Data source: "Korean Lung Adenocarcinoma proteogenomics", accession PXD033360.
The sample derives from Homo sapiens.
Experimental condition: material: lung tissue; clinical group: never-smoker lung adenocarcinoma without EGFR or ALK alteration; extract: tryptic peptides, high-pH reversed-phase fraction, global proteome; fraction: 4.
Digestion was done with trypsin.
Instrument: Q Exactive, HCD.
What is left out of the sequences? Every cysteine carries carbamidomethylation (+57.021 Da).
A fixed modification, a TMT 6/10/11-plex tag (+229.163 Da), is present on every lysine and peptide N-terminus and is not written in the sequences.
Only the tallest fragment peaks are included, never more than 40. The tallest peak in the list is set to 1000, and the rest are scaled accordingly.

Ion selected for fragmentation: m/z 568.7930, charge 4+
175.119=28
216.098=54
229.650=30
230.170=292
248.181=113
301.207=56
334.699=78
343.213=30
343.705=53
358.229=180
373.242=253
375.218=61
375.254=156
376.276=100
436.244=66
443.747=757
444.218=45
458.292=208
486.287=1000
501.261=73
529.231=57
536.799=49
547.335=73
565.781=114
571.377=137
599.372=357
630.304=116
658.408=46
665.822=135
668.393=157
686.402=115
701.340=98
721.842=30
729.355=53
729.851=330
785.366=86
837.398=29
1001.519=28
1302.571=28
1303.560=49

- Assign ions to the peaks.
  376.28  y1 +K
375.22  y4++ +GCR
443.75  y5++ +H
1001.52  y6 +D
501.26  y6++
565.78  y7++ +E
630.30  y8++ +E
665.82  y9++ +A
444.22  y9+++
701.34  y10++ +A
729.85  y11++ +G
837.40  y13++ +SQ
301.21  b1 +A
358.23  b2 +G
486.29  b3 +Q
599.37  b4 +L
686.40  b5 +S
785.37  y12-NH3++
668.39  b5-H2O
458.29  a3
571.38  a4
658.41  a5
216.10  int. SQ
230.17  cleaved tag

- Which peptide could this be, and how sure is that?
  AGQLSQGAAEEDHGCRK
Posterior probability: 99%

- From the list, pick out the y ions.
  y1, y4, y5, y6, y7, y8, y9, y10, y11 and y13.

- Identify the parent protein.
  C-type mannose receptor 2 (MRC2, Q9UBG0), residues 507 to 523.